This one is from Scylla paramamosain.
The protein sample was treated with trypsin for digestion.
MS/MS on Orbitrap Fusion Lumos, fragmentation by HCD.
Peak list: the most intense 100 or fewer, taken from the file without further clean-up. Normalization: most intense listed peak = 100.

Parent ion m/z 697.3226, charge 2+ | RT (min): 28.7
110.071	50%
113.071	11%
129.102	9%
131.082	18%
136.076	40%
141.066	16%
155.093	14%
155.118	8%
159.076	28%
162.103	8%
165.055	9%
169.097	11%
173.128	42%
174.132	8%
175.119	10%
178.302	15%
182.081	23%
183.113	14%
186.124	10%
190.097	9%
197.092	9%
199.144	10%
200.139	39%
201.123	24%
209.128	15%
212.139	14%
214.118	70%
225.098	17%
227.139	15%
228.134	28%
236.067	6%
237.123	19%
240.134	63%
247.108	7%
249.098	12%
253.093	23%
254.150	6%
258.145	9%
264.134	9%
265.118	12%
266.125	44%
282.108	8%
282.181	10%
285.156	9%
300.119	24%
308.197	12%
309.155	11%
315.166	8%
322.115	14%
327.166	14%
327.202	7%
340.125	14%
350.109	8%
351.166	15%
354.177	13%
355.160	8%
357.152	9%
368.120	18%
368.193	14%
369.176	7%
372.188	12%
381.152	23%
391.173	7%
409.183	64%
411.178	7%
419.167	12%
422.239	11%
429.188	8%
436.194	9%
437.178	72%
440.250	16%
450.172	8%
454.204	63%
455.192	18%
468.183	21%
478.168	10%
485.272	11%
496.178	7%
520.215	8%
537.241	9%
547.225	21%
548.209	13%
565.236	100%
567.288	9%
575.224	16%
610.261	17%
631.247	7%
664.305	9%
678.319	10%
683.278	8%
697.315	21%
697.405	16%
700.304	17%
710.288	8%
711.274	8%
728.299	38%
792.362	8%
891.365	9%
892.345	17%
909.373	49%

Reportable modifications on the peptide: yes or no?
None to report.

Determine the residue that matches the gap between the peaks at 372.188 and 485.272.
The distance between the peaks is 113.084, which fits the residue mass of leucine or isoleucine (L/I), 113.084.

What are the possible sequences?
1. GTVNLPSDHQYY (confidence 99%)

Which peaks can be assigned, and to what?
182.081: y1; 610.261: y4; 909.373: y7; 455.192: y7^2+; 159.076: b2; 258.145: b3; 372.188: b4; 485.272: b5; 891.365: y7-H2O; 892.345: y7-NH3; 141.066: b2-H2O; 240.134: b3-H2O; 354.177: b4-H2O; 355.160: b4-NH3; 131.082: a2; 282.108: PSD-H2O internal; 300.119: PSD internal; 315.166: TVN internal; 322.115: SDH-H2O internal; 327.202: VNL internal; 340.125: SDH internal; 381.152: DHQ internal; 429.188: HQY internal; 437.178: PSDH internal; 468.183: SDHQ internal; 565.236: PSDHQ internal; 728.299: PSDHQY internal; 110.071: imm(H); 136.076: imm(Y)

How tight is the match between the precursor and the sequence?
The calculated m/z is 697.3228, so the error is -0.2 ppm.

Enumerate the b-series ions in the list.
b2, b3, b4 and b5.